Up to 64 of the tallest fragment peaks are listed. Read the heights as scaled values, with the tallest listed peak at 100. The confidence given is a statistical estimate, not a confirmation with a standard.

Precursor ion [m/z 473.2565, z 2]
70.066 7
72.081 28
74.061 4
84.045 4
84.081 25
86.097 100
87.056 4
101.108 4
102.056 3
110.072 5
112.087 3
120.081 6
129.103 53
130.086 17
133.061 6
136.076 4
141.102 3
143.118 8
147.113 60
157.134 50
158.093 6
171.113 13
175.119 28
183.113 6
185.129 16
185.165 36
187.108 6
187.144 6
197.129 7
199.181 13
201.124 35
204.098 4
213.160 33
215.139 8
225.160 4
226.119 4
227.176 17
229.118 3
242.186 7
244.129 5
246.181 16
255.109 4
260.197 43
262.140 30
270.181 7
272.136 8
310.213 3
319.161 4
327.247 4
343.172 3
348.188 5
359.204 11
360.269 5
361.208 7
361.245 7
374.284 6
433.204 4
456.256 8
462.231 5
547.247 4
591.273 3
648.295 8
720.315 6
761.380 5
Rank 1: AILTNNGDK
ID confidence: 90%
Could also be: none
Modifications: none | Chemical formula: C39H68N12O15 | Theoretical neutral mass: 944.4927 Da | Precursor mass error: +6.1 ppm | Backbone bonds with an ion: 7 of 8 | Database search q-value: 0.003 | Neutral mass: 944.498 Da
Peaks accounted for:
70.066 7 ?
72.081 28 ?
74.061 4 imm(T)
84.045 4 ?
84.081 25 imm(K-NH3)
86.097 100 imm(L/I)
87.056 4 imm(N)
101.108 4 imm(K)
102.056 3 ?
110.072 5 ?
112.087 3 ?
120.081 6 ?
129.103 53 y1-H2O+
130.086 17 y1-NH3+
133.061 6 ?
136.076 4 ?
141.102 3 ?
143.118 8 ?
147.113 60 y1+
157.134 50 a2+
158.093 6 ?
171.113 13 ?
175.119 28 ?
183.113 6 ?
185.129 16 b2+
185.165 36 ?
187.108 6 ?
187.144 6 ?
197.129 7 ?
199.181 13 ?
201.124 35 ?
204.098 4 ?
213.160 33 ?
215.139 8 ?
225.160 4 ?
226.119 4 ?
227.176 17 ?
229.118 3 ?
242.186 7 ?
244.129 5 y2-H2O+
246.181 16 ?
255.109 4 ?
260.197 43 ?
262.140 30 y2+
270.181 7 ?
272.136 8 ?
310.213 3 ?
319.161 4 y3+
327.247 4 ?
343.172 3 ?
348.188 5 ?
359.204 11 ?
360.269 5 ?
361.208 7 ?
361.245 7 ?
374.284 6 ?
433.204 4 y4+
456.256 8 ?
462.231 5 ?
547.247 4 y5+
591.273 3 ?
648.295 8 y6+
720.315 6 ?
761.380 5 y7+

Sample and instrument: Taxon: Staphylococcus aureus. Sample conditions: strain: SA191REV (sequence type 239); material: cells; medium: LB. Proteolysis was carried out with trypsin. The mass spectrometer used for acquisition was Q Exactive HF.